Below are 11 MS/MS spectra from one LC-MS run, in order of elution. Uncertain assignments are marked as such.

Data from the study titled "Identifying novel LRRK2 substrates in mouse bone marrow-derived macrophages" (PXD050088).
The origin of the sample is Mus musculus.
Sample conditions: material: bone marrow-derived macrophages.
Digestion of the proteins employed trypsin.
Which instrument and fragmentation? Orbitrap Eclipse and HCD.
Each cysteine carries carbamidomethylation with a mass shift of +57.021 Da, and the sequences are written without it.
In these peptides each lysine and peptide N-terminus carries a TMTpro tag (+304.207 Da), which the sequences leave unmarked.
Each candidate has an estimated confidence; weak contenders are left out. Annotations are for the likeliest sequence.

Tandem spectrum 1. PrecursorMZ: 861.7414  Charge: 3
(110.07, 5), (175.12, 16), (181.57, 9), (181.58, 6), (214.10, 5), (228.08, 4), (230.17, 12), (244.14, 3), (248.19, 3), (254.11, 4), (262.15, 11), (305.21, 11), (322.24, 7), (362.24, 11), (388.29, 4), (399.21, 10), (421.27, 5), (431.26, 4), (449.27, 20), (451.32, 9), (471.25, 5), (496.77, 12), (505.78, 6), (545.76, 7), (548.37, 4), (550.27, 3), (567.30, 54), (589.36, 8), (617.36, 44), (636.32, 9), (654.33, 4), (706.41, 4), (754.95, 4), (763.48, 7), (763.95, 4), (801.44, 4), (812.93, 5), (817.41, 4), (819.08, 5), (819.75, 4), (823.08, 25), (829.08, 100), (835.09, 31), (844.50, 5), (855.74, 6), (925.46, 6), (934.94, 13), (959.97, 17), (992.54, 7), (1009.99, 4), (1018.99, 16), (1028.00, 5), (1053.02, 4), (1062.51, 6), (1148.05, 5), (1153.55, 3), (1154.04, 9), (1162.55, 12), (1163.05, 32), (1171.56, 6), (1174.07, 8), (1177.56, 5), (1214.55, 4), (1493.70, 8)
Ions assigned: Imm-H (110.07) | y1 (175.12) | y2-H2O (244.14) | y2 (262.15) | tag ion (305.21) | b1 (362.24) | y3 (399.21) | a2 (421.27) | b2-H2O (431.26) | b2 (449.27) | y9-H3PO4++ (496.77) | y9++ (545.76) | y5-NH3 (550.27) | y5 (567.30) | a4 (589.36) | b4 (617.36) | y6-H3PO4 (636.32) | b6 (801.44) | precursor-H3PO4+++ (829.08) | precursor-H2O+++ (855.74) | b17++ (925.46) | y19-H3PO4++ (934.94) | b18-H3PO4++ (959.97) | y9-H3PO4 (992.54) | y21-H3PO4++ (1018.99) | y22-H3PO4++ (1062.51) | b14 (1493.70)
Leading candidate: GSPAPSSASSSASDLSRS(+79.97)PAHSR
Est. probability: 75%
Also possible: GSPAPSSASSSASDLS(+79.97)RSPAHSR (prob. 10%)
These differ only in where the modification sits.

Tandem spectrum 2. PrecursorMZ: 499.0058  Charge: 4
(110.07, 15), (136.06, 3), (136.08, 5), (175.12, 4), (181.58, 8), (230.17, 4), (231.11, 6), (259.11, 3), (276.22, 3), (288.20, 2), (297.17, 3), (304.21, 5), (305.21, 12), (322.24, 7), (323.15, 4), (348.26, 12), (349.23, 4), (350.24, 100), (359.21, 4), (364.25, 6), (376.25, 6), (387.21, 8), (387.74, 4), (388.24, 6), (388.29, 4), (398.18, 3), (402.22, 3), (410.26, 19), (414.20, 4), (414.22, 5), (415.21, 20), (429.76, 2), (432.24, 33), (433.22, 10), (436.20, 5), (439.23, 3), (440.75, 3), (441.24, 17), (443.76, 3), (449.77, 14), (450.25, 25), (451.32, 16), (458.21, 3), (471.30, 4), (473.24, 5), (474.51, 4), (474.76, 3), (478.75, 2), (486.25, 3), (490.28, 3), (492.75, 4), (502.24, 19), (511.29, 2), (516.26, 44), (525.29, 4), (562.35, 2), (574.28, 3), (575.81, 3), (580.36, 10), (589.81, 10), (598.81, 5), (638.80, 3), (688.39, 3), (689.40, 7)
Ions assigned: Imm-H (110.07) | Imm-Y (136.08) | tag ion (305.21) | y3++ (359.21) | b5-H3PO4++ (387.21) | b5++ (436.20) | b6-H3PO4++ (443.76) | y1 (451.32) | precursor-H3PO4++++ (474.51) | precursor-H3PO4++++ 13C (474.76) | b6++ (492.75) | b7-H3PO4++ (525.29) | y2-H2O (562.35) | b7++ (574.28) | y2 (580.36) | b8-H3PO4++ (589.81) | b8++ (638.80)
Leading candidate: RGS(+79.97)GELYEHEK
Est. probability: 99%

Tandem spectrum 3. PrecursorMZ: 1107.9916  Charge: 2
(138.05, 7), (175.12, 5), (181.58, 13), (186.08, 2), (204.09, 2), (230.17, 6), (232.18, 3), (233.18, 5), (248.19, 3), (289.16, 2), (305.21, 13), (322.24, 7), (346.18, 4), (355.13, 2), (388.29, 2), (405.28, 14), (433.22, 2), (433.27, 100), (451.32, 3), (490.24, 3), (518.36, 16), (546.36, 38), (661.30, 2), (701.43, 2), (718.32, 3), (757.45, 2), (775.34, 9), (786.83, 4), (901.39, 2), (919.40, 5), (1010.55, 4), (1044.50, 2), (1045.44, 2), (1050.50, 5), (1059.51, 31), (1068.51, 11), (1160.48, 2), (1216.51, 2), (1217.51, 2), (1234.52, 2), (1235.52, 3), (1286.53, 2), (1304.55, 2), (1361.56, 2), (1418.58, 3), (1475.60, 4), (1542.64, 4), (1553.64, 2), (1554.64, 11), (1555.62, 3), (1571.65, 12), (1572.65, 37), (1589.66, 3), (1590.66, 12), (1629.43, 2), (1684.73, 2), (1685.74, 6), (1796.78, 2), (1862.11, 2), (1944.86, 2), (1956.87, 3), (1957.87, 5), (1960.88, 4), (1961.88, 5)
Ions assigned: y1 (175.12) | y3 (289.16) | tag ion (305.21) | y4 (346.18) | a1 (405.28) | y5 (433.22) | b1 (433.27) | y6 (490.24) | a2 (518.36) | b2 (546.36) | y9 (661.30) | y10 (718.32) | b5 (757.45) | y11 (775.34) | y13-H2O (901.39) | y13 (919.40) | y15-H2O (1045.44) | y18-H2O (1216.51) | y18-H2O 13C (1217.51) | y18 (1234.52) | y18 13C (1235.52) | y23-H3PO4 (1571.65) | y24-H3PO4 (1684.73)
Leading candidate: QIPGGGS(+79.97)GGGGSGSGGGGGGSGGGR
Est. probability: 70%
Also possible: QIPGGGSGGGGS(+79.97)GSGGGGGGSGGGR (prob. 25%)
These differ only in where the modification sits.

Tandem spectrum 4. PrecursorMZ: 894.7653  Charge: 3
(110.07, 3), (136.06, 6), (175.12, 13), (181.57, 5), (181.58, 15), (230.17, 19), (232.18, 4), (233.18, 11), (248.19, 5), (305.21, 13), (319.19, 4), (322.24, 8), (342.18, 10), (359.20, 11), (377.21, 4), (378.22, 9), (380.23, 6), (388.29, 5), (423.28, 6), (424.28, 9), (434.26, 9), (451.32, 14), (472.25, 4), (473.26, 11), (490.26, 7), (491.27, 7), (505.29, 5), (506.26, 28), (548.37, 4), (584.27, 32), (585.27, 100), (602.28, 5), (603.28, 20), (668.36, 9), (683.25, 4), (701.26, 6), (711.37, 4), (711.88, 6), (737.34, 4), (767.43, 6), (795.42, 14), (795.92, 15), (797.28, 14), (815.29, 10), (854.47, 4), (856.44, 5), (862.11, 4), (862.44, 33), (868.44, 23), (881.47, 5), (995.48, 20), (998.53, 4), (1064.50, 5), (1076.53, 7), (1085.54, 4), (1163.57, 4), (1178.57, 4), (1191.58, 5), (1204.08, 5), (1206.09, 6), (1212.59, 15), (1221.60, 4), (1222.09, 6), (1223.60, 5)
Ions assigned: y1 (175.12) | tag ion (305.21) | y3-NH3 (342.18) | y3 (359.20) | b1 (434.26) | b2 (505.29) | b3 (668.36) | b10++ (711.37) | b10++ 13C (711.88) | b4 (767.43) | b12-H3PO4++ (795.42) | b12-H3PO4++ 13C (795.92) | precursor-H3PO4+++ (862.11) | b5 (881.47) | y9 (995.48) | y10-H3PO4 (1064.50) | y11-H3PO4 (1163.57)
Leading candidate: EAYVNANQARVS(+79.97)PSTSYTPSR
Est. probability: 99%

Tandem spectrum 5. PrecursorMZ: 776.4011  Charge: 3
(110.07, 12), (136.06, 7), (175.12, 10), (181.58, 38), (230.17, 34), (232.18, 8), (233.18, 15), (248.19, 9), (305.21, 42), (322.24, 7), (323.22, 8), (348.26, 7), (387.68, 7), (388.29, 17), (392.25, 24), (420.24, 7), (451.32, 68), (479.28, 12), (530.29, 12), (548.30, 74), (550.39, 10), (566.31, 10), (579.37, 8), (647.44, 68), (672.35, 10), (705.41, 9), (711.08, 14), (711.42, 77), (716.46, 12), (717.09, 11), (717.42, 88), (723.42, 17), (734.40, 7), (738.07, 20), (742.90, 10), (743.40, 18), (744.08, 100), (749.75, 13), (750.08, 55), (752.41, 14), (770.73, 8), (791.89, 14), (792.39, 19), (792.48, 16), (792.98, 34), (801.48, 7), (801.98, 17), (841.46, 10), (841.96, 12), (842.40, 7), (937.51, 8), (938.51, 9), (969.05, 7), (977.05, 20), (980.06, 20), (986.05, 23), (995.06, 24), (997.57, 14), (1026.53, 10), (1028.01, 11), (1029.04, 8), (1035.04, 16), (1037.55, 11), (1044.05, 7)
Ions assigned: tag ion (305.21) | b1 (392.25) | y1 (451.32) | b2 (479.28) | b3-H3PO4 (548.30) | y2 (550.39) | y8-H3PO4++ (579.37) | y3 (647.44) | y4-H3PO4 (716.46) | y10-H2O++ (734.40) | y10++ (743.40) | b12-H3PO4++ (791.89) | b12-H3PO4++ 13C (792.39) | y12-H3PO4++ (792.48) | y12++ (841.46) | y12++ 13C (841.96) | b5 (842.40)
Leading candidate: SSS(+79.97)PVTELTARS(+79.97)PVK
Est. probability: 95%

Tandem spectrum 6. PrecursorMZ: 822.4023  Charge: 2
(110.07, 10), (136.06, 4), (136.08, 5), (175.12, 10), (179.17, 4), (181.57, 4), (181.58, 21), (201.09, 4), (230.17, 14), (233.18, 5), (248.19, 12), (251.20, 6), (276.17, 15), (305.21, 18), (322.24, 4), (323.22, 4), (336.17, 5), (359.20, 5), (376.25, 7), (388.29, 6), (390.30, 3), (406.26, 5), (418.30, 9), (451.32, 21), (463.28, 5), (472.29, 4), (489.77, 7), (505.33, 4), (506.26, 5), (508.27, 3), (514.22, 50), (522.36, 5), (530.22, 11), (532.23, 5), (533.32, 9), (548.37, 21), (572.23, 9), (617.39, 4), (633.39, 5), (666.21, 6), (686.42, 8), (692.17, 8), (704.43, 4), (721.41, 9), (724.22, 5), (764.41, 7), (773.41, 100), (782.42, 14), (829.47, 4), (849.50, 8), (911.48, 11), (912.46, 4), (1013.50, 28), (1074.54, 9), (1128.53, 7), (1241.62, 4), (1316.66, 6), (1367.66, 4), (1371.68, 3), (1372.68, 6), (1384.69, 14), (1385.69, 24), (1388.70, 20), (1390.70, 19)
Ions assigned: Imm-Y (136.08) | y1 (175.12) | y2 (276.17) | tag ion (305.21) | y3-H3PO4 (359.20) | a1 (390.30) | b1 (418.30) | y4-H3PO4 (472.29) | a2 (505.33) | b2 (533.32) | precursor-H3PO4++ (773.41) | b6 (911.48) | y8-H3PO4 (912.46) | y9-H3PO4 (1013.50) | b7 (1074.54) | y10-H3PO4 (1128.53)
Leading candidate: LDTGGYYIT(+79.97)TR
Est. probability: 95%

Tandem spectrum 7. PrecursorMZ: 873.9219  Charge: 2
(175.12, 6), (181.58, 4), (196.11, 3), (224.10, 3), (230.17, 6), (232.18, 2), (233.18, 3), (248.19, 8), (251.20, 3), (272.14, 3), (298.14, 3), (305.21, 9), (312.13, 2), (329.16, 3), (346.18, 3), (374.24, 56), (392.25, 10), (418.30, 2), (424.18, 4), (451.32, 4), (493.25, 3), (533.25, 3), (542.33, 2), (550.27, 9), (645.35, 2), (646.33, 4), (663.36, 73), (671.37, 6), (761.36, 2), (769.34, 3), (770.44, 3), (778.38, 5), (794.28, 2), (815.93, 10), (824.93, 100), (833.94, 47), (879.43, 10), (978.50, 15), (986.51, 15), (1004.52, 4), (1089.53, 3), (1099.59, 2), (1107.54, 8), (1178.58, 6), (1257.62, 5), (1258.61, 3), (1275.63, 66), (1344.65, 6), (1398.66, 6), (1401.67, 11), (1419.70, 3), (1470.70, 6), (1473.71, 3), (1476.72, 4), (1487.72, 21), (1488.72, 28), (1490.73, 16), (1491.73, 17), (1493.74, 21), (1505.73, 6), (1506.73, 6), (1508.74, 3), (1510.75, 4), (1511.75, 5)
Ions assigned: y1 (175.12) | y2-NH3 (272.14) | int. PAE (298.14) | tag ion (305.21) | y3-NH3 (329.16) | y3 (346.18) | y4 (493.25) | y5-NH3 (533.25) | b3-H3PO4 (542.33) | y5 (550.27) | y6-NH3 (646.33) | y6 (663.36) | b4-H3PO4 (671.37) | y7-NH3 (761.36) | b4 (769.34) | b5-H3PO4 (770.44) | y7 (778.38) | precursor-H3PO4++ (824.93) | y8 (879.43) | y9 (978.50) | b7-H3PO4 (986.51) | y10-H2O (1089.53) | b8-H3PO4 (1099.59) | y10 (1107.54) | y11 (1178.58) | y12-H2O (1257.62) | y12-NH3 (1258.61) | y12 (1275.63) | b10 (1401.67)
Leading candidate: S(+79.97)PAEVTDIGFGNR
Est. probability: 99%

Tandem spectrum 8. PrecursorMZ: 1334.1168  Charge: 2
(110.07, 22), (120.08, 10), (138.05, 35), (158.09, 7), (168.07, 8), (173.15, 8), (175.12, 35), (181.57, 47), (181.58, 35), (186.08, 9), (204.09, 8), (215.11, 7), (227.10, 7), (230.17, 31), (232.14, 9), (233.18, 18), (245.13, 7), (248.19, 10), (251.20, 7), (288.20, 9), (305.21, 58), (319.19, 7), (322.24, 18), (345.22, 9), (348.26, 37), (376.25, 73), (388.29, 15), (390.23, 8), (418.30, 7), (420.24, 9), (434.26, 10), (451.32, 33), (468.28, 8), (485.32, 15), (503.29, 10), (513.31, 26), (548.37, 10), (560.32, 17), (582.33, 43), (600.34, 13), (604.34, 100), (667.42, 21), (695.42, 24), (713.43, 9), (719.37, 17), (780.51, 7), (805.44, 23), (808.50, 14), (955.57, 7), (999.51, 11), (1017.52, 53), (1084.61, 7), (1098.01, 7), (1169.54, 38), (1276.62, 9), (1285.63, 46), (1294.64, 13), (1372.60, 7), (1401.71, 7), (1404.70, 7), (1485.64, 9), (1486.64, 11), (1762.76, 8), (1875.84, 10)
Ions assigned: Imm-H (110.07) | Imm-F (120.08) | y1-NH3 (158.09) | y1 (175.12) | y2-NH3 (215.11) | y2 (232.14) | tag ion (305.21) | y3 (345.22) | a1 (348.26) | b1 (376.25) | a2 (485.32) | y5 (503.29) | b2 (513.31) | b3-H3PO4 (582.33) | y6 (604.34) | b4-H3PO4 (695.42) | y7 (719.37) | b5-H3PO4 (808.50) | b6-H3PO4 (955.57) | b7-H3PO4 (1084.61) | y11 (1169.54) | y14 (1485.64) | y14 13C (1486.64)
Leading candidate: AHS(+79.97)LLFENSDSFSEDTGTLGR
Est. probability: 99%

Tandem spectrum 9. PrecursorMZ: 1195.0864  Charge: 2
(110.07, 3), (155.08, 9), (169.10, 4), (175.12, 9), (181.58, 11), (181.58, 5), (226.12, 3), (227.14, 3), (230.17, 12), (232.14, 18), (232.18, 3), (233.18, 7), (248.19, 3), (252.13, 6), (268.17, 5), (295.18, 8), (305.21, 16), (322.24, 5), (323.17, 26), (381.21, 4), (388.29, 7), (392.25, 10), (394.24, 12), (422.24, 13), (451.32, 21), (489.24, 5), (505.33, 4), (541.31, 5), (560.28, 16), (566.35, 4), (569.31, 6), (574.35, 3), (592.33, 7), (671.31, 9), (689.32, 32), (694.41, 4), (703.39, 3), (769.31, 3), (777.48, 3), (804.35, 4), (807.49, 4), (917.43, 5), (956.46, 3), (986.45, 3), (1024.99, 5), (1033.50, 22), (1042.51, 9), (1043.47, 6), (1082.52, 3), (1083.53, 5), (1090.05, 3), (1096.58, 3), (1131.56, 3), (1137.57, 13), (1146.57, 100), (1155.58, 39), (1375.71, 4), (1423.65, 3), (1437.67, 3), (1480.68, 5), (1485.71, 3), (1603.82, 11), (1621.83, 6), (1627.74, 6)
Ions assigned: tag ion (305.21) | b1 (392.25) | y1 (451.32) | b2 (505.33) | y2 (566.35) | b3-H3PO4 (574.35) | y3 (694.41) | b4-H3PO4 (703.39) | y4 (807.49) | b7-H3PO4 (1082.52) | y7 (1096.58)
Leading candidate: SLS(+79.97)ESYELSSDLQDK
Est. probability: 55%
Also possible: SLSES(+79.97)YELSSDLQDK (prob. 25%); SLSESY(+79.97)ELSSDLQDK (prob. 10%)
These differ only in where the modification sits.

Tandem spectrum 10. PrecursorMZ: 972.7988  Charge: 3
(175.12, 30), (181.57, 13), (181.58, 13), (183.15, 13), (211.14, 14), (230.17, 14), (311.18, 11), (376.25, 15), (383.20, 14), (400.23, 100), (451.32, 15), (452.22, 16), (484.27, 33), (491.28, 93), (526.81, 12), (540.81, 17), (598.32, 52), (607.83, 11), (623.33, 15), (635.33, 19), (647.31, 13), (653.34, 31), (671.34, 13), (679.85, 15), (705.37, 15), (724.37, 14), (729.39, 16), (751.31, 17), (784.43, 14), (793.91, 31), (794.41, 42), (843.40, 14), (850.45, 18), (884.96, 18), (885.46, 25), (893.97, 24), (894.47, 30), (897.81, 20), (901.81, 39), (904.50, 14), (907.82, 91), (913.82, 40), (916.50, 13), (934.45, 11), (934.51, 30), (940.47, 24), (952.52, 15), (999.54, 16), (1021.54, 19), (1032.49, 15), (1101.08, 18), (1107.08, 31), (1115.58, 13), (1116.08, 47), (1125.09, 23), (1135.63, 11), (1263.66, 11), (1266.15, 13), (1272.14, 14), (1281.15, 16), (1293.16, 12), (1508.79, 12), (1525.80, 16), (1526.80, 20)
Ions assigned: y1 (175.12) | int. PL-CO (183.15) | int. PL (211.14) | int. GPR (311.18) | b1 (376.25) | y3-NH3 (383.20) | y3 (400.23) | b7-H3PO4++ (484.27) | b2 (491.28) | b8-H3PO4++ (540.81) | b9-H3PO4++ (598.32) | b9++ (647.31) | y6-H3PO4 (653.34) | b10-H3PO4++ (679.85) | y7-H3PO4 (724.37) | b11-H3PO4++ (729.39) | y6 (751.31) | b5-NH3 (784.43) | b12-H3PO4++ (793.91) | b12-H3PO4++ 13C (794.41) | b13-H3PO4++ (850.45) | b14-H3PO4++ (893.97) | b14-H3PO4++ 13C (894.47) | y9-H3PO4 (934.51) | y10-H3PO4 (1021.54) | y9 (1032.49) | y12-H3PO4 (1263.66) | y14-H3PO4 (1525.80) | y14-H3PO4 13C (1526.80)
Leading candidate: ADGPRPS(+79.97)LDYVELSPLAPSS(+79.97)PQR
Est. probability: 95%

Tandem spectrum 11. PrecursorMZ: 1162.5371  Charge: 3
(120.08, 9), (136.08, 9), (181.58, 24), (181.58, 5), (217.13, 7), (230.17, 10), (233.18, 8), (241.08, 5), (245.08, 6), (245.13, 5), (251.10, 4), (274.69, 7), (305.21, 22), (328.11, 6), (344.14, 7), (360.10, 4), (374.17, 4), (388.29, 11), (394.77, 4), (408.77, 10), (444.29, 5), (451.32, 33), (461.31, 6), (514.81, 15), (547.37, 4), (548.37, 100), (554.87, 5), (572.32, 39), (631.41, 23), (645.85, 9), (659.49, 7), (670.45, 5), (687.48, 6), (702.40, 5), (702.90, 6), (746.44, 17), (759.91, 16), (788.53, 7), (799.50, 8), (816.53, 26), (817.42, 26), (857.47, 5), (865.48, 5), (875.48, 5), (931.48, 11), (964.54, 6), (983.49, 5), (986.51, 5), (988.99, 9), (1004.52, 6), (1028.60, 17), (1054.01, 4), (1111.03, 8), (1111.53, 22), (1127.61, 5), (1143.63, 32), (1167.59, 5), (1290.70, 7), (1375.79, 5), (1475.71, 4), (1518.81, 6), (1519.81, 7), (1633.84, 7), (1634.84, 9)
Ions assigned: Imm-F (120.08) | Imm-Y (136.08) | int. DE (245.08) | y2++ (274.69) | tag ion (305.21) | int. PDD (328.11) | int. LDD (344.14) | int. DDE (360.10) | b4++ (408.77) | y1 (451.32) | b1 (461.31) | b6++ (514.81) | y2 (548.37) | b7++ (572.32) | y3-H3PO4 (631.41) | b8++ (645.85) | a3 (659.49) | b3-NH3 (670.45) | b3 (687.48) | b9++ (702.40) | b9++ 13C (702.90) | y4-H3PO4 (746.44) | b10++ (759.91) | a4 (788.53) | b4-NH3 (799.50) | b4 (816.53) | b11++ (817.42) | y5-H3PO4 (875.48) | b13++ (931.48) | b14++ (988.99) | y6-H3PO4 (1004.52) | b6 (1028.60) | b16++ (1111.03) | b7 (1143.63) | y7-H3PO4 (1167.59) | b8 (1290.70) | b10 (1518.81) | b10 13C (1519.81) | b11 (1633.84) | b11 13C (1634.84)
Leading candidate: RIIEPDDFLDDLDDEDYEEDT(+79.97)PK
Est. probability: 99%